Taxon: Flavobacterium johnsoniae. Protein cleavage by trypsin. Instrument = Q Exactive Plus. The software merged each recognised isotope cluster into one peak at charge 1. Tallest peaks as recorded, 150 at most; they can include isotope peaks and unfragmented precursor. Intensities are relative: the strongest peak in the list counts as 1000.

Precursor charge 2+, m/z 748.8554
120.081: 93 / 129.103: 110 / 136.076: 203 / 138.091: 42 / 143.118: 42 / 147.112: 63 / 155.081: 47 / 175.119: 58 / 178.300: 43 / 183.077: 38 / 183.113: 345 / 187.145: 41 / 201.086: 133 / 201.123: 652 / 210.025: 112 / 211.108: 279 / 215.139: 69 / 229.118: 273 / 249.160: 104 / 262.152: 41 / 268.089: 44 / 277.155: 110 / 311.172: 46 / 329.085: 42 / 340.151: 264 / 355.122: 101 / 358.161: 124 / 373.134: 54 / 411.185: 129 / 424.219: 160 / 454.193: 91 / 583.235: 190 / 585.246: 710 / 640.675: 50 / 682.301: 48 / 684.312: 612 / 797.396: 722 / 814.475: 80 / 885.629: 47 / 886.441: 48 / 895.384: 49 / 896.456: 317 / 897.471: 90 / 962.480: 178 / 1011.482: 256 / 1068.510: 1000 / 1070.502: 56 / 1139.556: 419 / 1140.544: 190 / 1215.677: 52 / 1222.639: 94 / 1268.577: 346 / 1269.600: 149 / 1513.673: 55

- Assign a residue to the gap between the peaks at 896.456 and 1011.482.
  Taking the difference yields 115.026, in agreement with aspartate (D), residue mass 115.027.

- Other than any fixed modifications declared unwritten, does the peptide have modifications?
  Yes. Modification(s): carbamidomethylation on C10.

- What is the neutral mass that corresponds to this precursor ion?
  Mass (neutral) 1495.696 Da, computed as (m/z − 1.00728) × 2.

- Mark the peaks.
  175.119 = y1, 262.152 = y2, 585.246 = y4, 684.312 = y5, 797.396 = y6, 896.456 = y7, 1011.482 = y8, 1068.510 = y9, 1139.556 = y10, 1268.577 = y11, 229.118 = b2, 358.161 = b3, 211.108 = b2-H2O, 340.151 = b3-H2O, 411.185 = b4-H2O, 583.235 = b6-H2O, 682.301 = b7-H2O, 201.123 = a2, 183.077 = internal EA-H2O, 201.086 = internal EA, 373.134 = internal EAGD, 136.076 = Imm-Y

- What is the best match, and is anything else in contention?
  EVEAGDVLVC[Carbamidomethyl]YSR 0.99